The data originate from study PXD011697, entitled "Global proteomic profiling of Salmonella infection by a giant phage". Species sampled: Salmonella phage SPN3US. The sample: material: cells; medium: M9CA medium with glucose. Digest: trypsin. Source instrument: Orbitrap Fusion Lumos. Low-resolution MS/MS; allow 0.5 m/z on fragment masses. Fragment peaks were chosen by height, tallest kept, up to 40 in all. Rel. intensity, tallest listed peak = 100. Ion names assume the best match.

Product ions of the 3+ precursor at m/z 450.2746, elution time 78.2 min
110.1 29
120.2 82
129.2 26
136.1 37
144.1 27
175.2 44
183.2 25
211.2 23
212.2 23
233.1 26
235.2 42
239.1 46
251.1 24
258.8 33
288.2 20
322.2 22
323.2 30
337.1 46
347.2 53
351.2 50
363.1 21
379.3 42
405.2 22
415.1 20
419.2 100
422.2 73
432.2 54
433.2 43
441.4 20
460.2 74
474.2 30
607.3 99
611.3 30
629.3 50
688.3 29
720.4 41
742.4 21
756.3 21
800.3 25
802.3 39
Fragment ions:
* 175.2 = y1
* 347.2 = y3
* 460.2 = y4
* 607.3 = y5
* 720.4 = y6
* 235.2 = b2
* 419.2 = b4
* 258.8 = b5++
* 629.3 = b6
* 742.4 = b7
* 288.2 = b3-H2O
* 110.1 = imm. H
* 120.2 = imm. F
Hits:
- HPALPILFLTAR (very high)
Mods: none | Monoisotopic mass: 1347.8027 Da | Residues the ladder does not order: H1-P2, A3-L4, T10-A11